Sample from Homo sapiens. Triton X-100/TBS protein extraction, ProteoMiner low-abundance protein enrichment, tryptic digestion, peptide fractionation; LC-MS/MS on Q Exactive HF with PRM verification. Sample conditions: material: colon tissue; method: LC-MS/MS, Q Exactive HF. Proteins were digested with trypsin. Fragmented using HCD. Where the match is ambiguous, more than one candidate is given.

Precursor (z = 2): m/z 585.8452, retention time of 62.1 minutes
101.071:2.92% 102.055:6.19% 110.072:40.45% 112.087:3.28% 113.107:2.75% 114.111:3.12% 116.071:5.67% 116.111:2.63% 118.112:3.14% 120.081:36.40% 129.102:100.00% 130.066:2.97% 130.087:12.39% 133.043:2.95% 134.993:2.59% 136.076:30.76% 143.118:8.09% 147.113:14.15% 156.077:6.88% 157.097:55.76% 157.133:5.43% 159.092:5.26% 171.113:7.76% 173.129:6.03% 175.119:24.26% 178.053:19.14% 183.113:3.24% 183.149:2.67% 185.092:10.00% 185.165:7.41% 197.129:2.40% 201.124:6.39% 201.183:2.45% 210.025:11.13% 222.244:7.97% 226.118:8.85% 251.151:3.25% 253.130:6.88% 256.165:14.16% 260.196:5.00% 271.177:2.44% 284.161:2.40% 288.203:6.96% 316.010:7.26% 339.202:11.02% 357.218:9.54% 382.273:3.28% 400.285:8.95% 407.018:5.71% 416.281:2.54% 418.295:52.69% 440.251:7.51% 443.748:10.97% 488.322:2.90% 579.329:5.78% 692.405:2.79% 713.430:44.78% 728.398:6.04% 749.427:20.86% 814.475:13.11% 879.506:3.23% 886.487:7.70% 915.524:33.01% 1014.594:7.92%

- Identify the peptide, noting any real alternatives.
  (carb)-IVTTPQTVLR
P(correct): 0.99

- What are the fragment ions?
  y1 (175.119), y2 (288.203), y4 (488.322), y6 (713.430), y7 (814.475), y8 (915.524), y9 (1014.594), b1 (157.097), b2 (256.165), y2-NH3 (271.177), b3-H2O (339.202), b4-H2O (440.251), a1 (129.102), internal VT-CO (173.129), internal VT-H2O (183.113), internal VT (201.124), internal PQ (226.118), immonium Q (101.071), immonium R-NH3 (112.087)